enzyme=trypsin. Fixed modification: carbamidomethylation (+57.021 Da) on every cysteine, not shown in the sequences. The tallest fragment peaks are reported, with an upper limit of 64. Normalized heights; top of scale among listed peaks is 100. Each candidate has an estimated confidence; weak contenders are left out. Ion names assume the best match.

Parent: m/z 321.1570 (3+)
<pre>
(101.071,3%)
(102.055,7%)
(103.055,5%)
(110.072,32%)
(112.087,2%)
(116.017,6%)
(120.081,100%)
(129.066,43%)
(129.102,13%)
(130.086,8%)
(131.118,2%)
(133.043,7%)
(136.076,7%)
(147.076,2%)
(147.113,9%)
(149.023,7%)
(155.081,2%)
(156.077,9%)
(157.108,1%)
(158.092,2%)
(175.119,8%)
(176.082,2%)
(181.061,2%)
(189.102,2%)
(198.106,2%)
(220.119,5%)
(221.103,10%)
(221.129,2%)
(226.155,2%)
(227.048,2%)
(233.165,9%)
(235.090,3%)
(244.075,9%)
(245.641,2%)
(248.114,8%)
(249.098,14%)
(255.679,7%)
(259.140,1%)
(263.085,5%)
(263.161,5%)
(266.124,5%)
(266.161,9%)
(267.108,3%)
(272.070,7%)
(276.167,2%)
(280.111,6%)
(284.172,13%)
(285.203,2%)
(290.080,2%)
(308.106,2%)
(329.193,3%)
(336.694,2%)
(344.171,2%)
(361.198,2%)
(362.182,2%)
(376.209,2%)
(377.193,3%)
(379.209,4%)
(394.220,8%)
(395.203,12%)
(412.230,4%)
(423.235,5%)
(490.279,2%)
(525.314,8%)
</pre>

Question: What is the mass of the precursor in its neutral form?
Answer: Applying (m/z − 1.00728) × 3 yields 960.449 Da.

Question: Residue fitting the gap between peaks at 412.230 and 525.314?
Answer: Gap of 113.084 observed, consistent with residue mass 113.084 for leucine or isoleucine (L/I).

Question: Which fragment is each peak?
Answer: 147.11: y1 +K | 284.17: y2 +H | 412.23: y3 +Q | 525.31: y4 +L | 263.16: y4 2+ | 336.69: y5 2+ +F | 290.08: b2 +EC | 129.10: y1-H2O | 130.09: y1-NH3 | 266.16: y2-H2O | 394.22: y3-H2O | 395.20: y3-NH3 | 198.11: y3-NH3 2+ | 272.07: b2-H2O | 102.06: a1 | 266.12: internal-QH | 280.11: internal-CF-CO | 308.11: internal-CF | 379.21: internal-LQH | 101.07: immonium Q | 110.07: immonium H | 120.08: immonium F | 133.04: immonium C(cam)

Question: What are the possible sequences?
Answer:
- ECFLQHK | very high

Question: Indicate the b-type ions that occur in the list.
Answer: b2.

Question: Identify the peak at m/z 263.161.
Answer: It is y4 2+ at m/z 263.161: the last 4 residues (LQHK), charge 2+.